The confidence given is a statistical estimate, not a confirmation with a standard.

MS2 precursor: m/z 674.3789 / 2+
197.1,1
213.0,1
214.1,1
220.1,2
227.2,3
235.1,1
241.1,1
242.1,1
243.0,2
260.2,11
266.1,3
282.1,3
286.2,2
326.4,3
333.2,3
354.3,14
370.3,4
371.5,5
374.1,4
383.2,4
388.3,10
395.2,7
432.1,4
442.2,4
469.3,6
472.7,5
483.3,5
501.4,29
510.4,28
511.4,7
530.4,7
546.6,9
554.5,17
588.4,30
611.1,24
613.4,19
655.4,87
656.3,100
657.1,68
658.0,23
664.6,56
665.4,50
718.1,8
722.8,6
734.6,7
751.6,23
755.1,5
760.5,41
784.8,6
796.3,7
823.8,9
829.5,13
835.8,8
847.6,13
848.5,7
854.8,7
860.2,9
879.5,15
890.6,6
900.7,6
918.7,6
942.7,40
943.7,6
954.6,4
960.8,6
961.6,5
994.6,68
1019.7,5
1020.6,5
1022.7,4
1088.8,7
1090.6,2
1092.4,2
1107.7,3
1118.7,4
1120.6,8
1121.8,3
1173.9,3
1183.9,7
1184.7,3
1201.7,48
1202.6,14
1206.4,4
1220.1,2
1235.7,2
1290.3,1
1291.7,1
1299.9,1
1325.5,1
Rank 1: [Formyl]-VLIDQYSLQIK
How sure: 90%
PTMs: formylation on the N-terminus | Formula: C62H102N14O19 | Calculated monoisotopic mass: 1346.7446 Da | Mass error: -1.0 ppm | Intensity explained: 35% | Bonds covered: 10 of 10 | Order not fixed by the main ion series: none
Labelled peaks:
* 260.2 = y2
* 326.4 = a3
* 354.3 = b3
* 370.3 = y3-H2O
* 388.3 = y3
* 469.3 = b4
* 483.3 = y4-H2O
* 501.4 = y4
* 554.5 = y9^2
* 588.4 = y5
* 611.1 = y10^2
* 751.6 = y6
* 760.5 = b6
* 829.5 = b7-H2O
* 847.6 = b7
* 848.5 = b7 13C
* 879.5 = y7
* 994.6 = y8
* 1090.6 = y9-NH3
* 1107.7 = y9
* 1201.7 = b10
* 1202.6 = b10 13C

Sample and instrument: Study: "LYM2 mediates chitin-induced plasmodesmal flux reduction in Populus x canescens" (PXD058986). The sample was taken from Populus tremula x Populus alba. Sample conditions: strain: INRA 717-1B4; material: leaf; extract: chitin bead affinity pull-down, SDS-PAGE gel slice in-gel tryptic digest. Protease used: trypsin. The mass spectrometer used for acquisition was LTQ Orbitrap Velos. Fragments were measured at unit resolution, so match them within 0.5 m/z.